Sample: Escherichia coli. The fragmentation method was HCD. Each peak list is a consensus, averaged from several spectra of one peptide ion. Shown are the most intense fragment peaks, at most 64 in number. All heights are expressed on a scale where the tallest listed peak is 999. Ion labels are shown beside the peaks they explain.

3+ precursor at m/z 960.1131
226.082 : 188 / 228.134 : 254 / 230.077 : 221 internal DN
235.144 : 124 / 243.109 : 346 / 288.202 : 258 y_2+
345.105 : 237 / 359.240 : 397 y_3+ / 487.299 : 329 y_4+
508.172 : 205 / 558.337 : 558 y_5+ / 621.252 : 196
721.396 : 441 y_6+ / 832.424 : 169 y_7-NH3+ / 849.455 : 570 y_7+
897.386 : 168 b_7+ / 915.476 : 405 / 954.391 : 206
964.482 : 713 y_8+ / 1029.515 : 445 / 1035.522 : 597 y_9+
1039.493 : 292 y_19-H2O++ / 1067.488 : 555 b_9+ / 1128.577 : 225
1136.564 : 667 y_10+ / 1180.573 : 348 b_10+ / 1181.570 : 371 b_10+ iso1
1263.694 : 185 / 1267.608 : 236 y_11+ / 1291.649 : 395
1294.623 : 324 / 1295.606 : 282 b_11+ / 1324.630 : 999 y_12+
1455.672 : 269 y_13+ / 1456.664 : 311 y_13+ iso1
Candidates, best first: {"FDNSRYNGILN(deam)QMGMTADQYAQALR": 0.98}
Modified residues: deamidation on N11
Share of listed intensity explained: 70%
Protein match: Periplasmic chaperone PpiD (ppiD, P0ADY1)
Protein positions: 133-157
Protein's organism: Escherichia coli
Residues the ladder does not order: F1-N7, G8-I9, L24-R25